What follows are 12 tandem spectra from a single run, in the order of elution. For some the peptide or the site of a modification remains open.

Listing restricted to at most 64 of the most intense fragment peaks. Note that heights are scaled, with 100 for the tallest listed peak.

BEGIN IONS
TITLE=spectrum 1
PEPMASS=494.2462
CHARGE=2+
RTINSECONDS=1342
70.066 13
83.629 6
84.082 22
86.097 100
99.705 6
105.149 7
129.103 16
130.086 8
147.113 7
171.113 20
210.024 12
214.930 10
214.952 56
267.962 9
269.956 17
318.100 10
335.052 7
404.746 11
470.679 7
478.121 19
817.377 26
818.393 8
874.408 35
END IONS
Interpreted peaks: nothing assigned
Top hit: unidentified
Precursor neutral mass: 986.478 Da

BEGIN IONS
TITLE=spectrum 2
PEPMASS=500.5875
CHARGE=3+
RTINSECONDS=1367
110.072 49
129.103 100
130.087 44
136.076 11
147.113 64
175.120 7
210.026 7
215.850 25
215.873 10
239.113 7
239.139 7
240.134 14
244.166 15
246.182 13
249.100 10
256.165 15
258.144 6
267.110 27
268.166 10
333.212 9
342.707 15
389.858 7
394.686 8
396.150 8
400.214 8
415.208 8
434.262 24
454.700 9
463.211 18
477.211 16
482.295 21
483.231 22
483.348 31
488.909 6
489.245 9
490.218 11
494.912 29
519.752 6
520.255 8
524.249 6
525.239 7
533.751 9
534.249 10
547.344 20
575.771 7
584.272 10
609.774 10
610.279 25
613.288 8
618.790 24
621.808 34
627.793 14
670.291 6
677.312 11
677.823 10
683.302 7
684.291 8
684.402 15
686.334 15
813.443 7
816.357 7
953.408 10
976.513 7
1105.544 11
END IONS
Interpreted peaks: y1 at 147.113, y2 at 246.182, y3 at 333.212, y4 at 434.262, y5 at 547.344, y6 at 684.402, y6²⁺ at 342.707, y7 at 813.443, y8 at 976.513, y9 at 1105.544, y10²⁺ at 621.808, y11²⁺ at 686.334, b2 at 258.144, b4 at 524.249, b6 at 816.357, b7 at 953.408, b7²⁺ at 477.211, b8²⁺ at 533.751, b9²⁺ at 584.272, b10²⁺ at 627.793, b11²⁺ at 677.312, y1-H2O at 129.103, y1-NH3 at 130.087, y10-NH3²⁺ at 613.288, y11-NH3²⁺ at 677.823, b2-H2O at 240.134, b5-NH3 at 670.291, b8-NH3²⁺ at 525.239, b9-NH3²⁺ at 575.771, b10-H2O²⁺ at 618.790, precursor-NH3³⁺ at 494.912, internal-EH-CO at 239.113, internal-EH-H2O at 249.100, internal-EH at 267.110, internal-EHE at 396.150, imm H at 110.072, imm Y at 136.076, b8²⁺+i at 534.249
Top hit: KEHEYEHLTSVK, probability 99%
Precursor neutral mass: 1498.741 Da

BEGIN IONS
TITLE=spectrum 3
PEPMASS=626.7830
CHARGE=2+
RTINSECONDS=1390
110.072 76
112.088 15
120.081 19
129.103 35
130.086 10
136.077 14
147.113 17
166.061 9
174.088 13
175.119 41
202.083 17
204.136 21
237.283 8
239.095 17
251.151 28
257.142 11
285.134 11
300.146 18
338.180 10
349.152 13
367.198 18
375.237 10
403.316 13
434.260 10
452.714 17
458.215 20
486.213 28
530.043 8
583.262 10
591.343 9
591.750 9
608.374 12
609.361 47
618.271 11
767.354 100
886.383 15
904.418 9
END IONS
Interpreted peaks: y1 at 147.113, y2 at 204.136, y3 at 367.198, y7 at 767.354, y8 at 904.418, y8²⁺ at 452.714, b2 at 202.083, b3 at 349.152, b4 at 486.213, b5 at 583.262, b8 at 886.383, y1-H2O at 129.103, y1-NH3 at 130.086, a2 at 174.088, a4 at 458.215, precursor-NH3²⁺ at 618.271, internal-FH-CO at 257.142, internal-FH at 285.134, imm H at 110.072, imm F at 120.081, imm Y at 136.077
Top hit: NSFHPSSEYGK, probability 99%
Precursor neutral mass: 1251.551 Da

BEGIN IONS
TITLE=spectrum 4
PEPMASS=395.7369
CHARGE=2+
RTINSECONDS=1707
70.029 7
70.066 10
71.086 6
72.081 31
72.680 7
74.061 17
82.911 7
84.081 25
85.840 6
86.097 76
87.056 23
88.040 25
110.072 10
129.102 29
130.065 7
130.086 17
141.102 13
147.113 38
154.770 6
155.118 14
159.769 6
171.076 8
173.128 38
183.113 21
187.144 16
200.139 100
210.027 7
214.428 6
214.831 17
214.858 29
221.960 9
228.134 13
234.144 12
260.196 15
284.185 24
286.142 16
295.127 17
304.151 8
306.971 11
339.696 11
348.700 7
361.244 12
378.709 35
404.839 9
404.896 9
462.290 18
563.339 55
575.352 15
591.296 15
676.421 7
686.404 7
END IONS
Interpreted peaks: y1 at 147.113, y2 at 260.196, y3 at 361.244, y4 at 462.290, y5 at 563.339, y6 at 676.421, b2 at 228.134, y1-H2O at 129.102, y1-NH3 at 130.086, a1 at 87.056, a2 at 200.139, internal-TTT-H2O at 286.142, internal-TTT at 304.151, imm T at 74.061, imm K-NH3 at 84.081, imm L/I at 86.097
Top hit: NLTTTLK, probability 95%
Precursor neutral mass: 789.459 Da

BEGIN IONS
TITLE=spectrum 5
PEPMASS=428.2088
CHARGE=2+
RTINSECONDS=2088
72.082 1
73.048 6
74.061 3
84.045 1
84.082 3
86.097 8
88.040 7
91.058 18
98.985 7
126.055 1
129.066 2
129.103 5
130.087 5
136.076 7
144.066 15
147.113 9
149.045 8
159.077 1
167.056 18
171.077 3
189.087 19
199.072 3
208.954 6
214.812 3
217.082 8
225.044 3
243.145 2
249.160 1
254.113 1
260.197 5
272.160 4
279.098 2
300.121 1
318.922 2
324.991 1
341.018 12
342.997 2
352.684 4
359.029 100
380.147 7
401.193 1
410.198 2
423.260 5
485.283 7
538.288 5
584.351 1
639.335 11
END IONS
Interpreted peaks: y1 at 147.113, y2 at 260.197, y3 at 423.260, y4 at 538.288, y5 at 639.335, b2 at 217.082, y1-H2O at 129.103, y1-NH3 at 130.087, b2-H2O at 199.072, b3-H2O at 300.121, a1 at 88.040, a2 at 189.087, internal-TDY at 380.147, imm T at 74.061, imm K-NH3 at 84.082, imm L/I at 86.097, imm Y at 136.076
Top hit: DTTDYLK, probability 90%
Precursor neutral mass: 854.403 Da

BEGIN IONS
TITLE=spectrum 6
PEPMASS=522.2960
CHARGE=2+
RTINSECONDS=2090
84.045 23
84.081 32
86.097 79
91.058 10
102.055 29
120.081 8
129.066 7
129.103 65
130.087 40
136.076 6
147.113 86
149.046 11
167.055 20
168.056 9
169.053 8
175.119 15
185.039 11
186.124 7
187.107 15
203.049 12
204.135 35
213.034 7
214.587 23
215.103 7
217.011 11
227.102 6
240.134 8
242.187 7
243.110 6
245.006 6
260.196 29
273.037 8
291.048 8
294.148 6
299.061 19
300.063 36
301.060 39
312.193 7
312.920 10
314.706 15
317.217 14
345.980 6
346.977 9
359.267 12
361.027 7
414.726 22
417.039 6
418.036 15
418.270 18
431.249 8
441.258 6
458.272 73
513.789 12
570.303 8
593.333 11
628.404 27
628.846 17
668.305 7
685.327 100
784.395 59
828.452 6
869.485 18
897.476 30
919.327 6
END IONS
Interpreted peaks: y1 at 147.113, y2 at 260.196, y3 at 359.267, b4 at 441.258, b5 at 570.303, b6 at 685.327, b7 at 784.395, b8 at 897.476, y1-H2O at 129.103, y1-NH3 at 130.087, y2-H2O at 242.187, y8-H2O at 869.485, b6-NH3 at 668.305, precursor-NH3²⁺ at 513.789, imm E-H2O at 84.045, imm K-NH3 at 84.081, imm L/I at 86.097, imm E at 102.055
Top hit: RGNLEDVLK, probability 85%; or anything else, probability 15%
Precursor neutral mass: 1042.577 Da

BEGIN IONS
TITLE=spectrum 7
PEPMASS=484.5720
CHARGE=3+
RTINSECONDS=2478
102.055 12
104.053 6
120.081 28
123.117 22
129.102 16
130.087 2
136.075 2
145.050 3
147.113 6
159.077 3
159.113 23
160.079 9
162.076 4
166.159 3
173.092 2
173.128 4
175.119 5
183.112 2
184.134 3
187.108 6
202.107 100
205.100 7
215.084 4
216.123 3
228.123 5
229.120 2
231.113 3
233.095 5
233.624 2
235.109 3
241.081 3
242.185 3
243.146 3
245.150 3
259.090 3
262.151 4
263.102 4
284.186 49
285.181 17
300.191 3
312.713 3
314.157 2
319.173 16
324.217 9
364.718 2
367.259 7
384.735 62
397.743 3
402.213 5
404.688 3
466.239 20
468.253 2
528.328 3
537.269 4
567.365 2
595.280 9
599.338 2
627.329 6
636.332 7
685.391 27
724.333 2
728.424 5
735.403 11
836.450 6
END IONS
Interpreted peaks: y1 at 175.119, y2 at 262.151, y3 at 319.173, y4 at 466.239, y4²⁺ at 233.624, y5 at 595.280, y6 at 724.333, b2 at 242.185, b5 at 599.338, imm E at 102.055, imm F at 120.081
Top hit: LKIDEEEEFGSR, probability 99%
Precursor neutral mass: 1450.694 Da

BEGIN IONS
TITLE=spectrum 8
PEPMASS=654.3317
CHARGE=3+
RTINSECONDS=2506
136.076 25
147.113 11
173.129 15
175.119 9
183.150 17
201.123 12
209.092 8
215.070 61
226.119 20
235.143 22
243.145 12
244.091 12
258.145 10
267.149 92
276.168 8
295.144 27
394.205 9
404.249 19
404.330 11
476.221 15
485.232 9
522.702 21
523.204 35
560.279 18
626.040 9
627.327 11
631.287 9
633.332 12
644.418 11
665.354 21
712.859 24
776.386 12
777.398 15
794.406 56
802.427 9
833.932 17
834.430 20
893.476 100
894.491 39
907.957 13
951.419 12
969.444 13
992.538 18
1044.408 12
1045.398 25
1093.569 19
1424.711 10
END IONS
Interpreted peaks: y1 at 147.113, y3 at 404.249, y4²⁺ at 276.168, y5 at 665.354, y6 at 794.406, y7 at 893.476, y8 at 992.538, y9 at 1093.569, y12 at 1424.711, y12²⁺ at 712.859, y14²⁺ at 833.932, b2 at 295.144, b8 at 969.444, b8²⁺ at 485.232, b15²⁺ at 907.957, y2-H2O at 258.145, y6-H2O at 776.386, b8-H2O²⁺ at 476.221, b14-H2O²⁺ at 834.430, a2 at 267.149, internal-TV-CO at 173.129, internal-TV at 201.123, internal-NK at 243.145
Top hit: FFNKPSM[Oxidation]TVVENFKEK, probability 99%
Precursor neutral mass: 1959.973 Da

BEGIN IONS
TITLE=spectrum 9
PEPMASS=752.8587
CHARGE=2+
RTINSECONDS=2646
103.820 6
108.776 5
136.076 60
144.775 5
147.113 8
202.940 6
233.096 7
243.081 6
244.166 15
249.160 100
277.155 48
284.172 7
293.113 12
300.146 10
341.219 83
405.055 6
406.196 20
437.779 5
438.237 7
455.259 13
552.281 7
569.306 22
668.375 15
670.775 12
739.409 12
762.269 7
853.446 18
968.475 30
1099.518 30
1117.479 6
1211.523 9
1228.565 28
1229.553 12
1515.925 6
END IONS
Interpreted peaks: y1 at 147.113, y2 at 244.166, y3 at 341.219, y4 at 455.259, y5 at 569.306, y6 at 668.375, y7 at 739.409, y8 at 853.446, y9 at 968.475, y10 at 1099.518, y11 at 1228.565, b2 at 277.155, b3 at 406.196, y4-NH3 at 438.237, y5-NH3 at 552.281, y11-NH3 at 1211.523, a2 at 249.160, internal-YE at 293.113, imm Y at 136.076
Top hit: LYEMDNAVNNPPK, probability 99%
Precursor neutral mass: 1503.703 Da

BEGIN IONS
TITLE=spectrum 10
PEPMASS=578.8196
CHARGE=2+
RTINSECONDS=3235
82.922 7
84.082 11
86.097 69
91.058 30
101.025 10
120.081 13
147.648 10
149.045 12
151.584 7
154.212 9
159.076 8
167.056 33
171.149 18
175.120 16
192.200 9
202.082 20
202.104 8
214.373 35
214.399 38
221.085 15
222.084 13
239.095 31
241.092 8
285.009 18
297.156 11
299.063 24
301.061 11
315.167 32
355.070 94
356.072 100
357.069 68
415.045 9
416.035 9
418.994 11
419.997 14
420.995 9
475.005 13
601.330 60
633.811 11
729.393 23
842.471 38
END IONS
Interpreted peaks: y1 at 175.120, y5 at 601.330, y6 at 729.393, y7 at 842.471, b2 at 202.082, b3 at 315.167, b3-H2O at 297.156, imm L/I at 86.097
Top hit: NSILQPLTDR, probability 90%
Precursor neutral mass: 1155.625 Da

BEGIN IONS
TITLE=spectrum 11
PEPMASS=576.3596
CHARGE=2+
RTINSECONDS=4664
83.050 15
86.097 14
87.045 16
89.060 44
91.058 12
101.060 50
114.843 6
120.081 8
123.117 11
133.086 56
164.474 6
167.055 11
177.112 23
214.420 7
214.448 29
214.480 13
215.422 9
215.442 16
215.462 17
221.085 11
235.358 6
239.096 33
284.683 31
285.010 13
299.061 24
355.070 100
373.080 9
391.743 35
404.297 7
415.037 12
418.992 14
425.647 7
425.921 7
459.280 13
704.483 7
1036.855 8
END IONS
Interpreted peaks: nothing assigned
Top hit: unidentified
Precursor neutral mass: 1150.705 Da

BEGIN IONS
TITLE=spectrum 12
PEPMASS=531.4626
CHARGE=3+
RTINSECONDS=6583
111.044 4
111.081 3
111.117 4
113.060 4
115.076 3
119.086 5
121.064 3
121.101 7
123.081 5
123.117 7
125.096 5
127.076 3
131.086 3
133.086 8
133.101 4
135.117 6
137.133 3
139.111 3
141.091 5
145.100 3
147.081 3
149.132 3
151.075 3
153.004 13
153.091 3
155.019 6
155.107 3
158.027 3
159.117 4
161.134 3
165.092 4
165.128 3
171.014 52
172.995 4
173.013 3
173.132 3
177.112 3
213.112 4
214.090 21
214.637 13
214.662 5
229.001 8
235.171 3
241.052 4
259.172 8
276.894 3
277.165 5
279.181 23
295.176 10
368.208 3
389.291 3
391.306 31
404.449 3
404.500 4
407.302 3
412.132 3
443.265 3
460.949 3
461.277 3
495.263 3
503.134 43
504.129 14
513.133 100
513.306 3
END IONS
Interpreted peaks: nothing assigned
Top hit: no reliable match
Precursor neutral mass: 1591.366 Da

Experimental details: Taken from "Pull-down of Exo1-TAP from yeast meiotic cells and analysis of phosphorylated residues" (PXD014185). The biological material was derived from Saccharomyces cerevisiae. Experimental condition: strain: VBD2070; material: meiotic cells; genotype: ndt80 deletion, Exo1-TAP, inducible CDC5; treatment: CDC5 induction; time: 8 h 15 min in meiosis (1 h 15 min after CDC5 induction); medium: sporulation medium; extract: Exo1-TAP pull-down, excised gel band. For digestion, trypsin was used. Note that the data were acquired on Q Exactive HF-X with HCD fragmentation.